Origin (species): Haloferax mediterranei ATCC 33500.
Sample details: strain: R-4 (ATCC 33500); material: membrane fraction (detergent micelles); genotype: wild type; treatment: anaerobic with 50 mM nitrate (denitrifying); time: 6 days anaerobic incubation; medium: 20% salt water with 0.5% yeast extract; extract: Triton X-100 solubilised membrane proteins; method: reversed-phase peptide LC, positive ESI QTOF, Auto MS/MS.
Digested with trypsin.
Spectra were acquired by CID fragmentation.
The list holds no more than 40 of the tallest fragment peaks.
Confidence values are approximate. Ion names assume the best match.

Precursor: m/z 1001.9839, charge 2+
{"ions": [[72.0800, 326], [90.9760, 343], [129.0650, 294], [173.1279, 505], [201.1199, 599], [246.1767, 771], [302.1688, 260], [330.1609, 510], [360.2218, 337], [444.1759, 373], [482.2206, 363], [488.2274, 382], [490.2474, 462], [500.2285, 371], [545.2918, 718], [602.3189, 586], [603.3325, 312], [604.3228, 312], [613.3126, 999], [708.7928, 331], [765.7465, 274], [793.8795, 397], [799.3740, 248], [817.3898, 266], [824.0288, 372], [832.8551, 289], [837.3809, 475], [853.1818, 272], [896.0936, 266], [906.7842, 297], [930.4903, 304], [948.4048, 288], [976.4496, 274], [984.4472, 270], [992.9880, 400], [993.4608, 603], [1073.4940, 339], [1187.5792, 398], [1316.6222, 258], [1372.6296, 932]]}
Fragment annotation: {"y2 +VK": 246.1767, "y3 +N": 360.2218, "y5 +AN": 545.2918, "y6 +G": 602.3189, "y10": 1073.4940, "y13 +GEL": 1372.6296, "y15 2+ +TL": 793.8795, "b2 +TV": 201.1199, "b3 +E": 330.1609, "b8": 817.3898, "b9 +L": 930.4903, "b5-H2O": 500.2285, "b6-H2O": 613.3126, "b8-H2O": 799.3740, "a2": 173.1279, "a3": 302.1688, "parent-H2O 2+": 992.9880, "parent-NH3 2+": 993.4608, "int(GA)": 129.0650, "Imm-V": 72.0800}
Potential peptides:
1. TVESTLGELNNDQGANNVK | almost certain, 99%
Calculated mass: 2001.9603 Da | Mass error: -3.5 ppm | Explained intensity: 60% | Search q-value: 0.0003 | Source protein: Small ribosomal subunit protein eS1 (rps3AR, I3R3R3) | Residues: 44-62 | Protein's organism: Haloferax mediterranei | Precursor neutral mass: 2001.953 Da | Residues whose order the peaks leave open: T1-V2, T5-L6, G7-E8, N10-Q13, A15-N16, V18-K19